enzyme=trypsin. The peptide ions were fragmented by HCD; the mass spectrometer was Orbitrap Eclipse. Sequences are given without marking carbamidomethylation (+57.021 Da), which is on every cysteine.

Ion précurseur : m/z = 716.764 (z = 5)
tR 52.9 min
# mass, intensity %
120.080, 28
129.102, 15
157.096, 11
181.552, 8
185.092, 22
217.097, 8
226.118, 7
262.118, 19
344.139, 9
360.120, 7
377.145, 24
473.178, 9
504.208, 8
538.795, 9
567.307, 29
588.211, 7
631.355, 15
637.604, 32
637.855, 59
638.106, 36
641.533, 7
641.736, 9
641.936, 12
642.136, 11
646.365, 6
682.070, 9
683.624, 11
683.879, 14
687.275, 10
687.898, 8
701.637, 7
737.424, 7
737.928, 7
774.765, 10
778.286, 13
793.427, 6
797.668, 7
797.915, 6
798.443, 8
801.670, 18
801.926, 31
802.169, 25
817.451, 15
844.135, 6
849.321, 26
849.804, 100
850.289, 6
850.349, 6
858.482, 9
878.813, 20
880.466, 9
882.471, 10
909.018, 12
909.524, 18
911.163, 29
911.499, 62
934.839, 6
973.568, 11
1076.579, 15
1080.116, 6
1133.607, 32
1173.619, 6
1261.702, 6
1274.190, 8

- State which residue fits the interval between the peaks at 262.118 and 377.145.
  The gap comes to 115.027. The residue that fits is aspartate (D), residue mass 115.027.

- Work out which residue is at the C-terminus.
  R = arginine.

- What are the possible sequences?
  1) FNDPSGCAPSPGAYDVKTLEVLKGPVSFQKSQR, probability 0.99

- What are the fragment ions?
  immonium F 120.080, internal PS-CO 157.096, internal PS 185.092, internal PGA 226.118, b(2) 262.118, b(3)-NH3 360.120, b(3) 377.145, internal PSGCA 473.178, internal PGAYD 504.208, y(9)^2+ 538.795, y(10)^2+ 567.307, y(11)^2+ 631.355, y(30)^5+ 641.533, y(30)^5+ isotope 641.736, y(30)^5+ 2nd isotope 641.936, y(30)^5+ 3rd isotope 642.136, y(5) 646.365, y(18)^3+ 682.070, y(12)^2+ 687.898, y(13)^2+ 737.424, y(13)^2+ isotope 737.928, y(20)^3+ 774.765, b(7) 778.286, y(6) 793.427, y(21)^3+ 798.443, y(22)^3+ 817.451, b(8) 849.321, y(23)^3+ 849.804, y(24)^3+ 878.813, y(7) 880.466, y(16)^2+ 909.018, y(16)^2+ isotope 909.524, y(25)^3+ 911.163, y(25)^3+ isotope 911.499, y(26)^3+ 934.839, y(9) 1076.579, y(19)^2+ 1080.116, y(10) 1133.607, y(11) 1261.702, y(23)^2+ 1274.190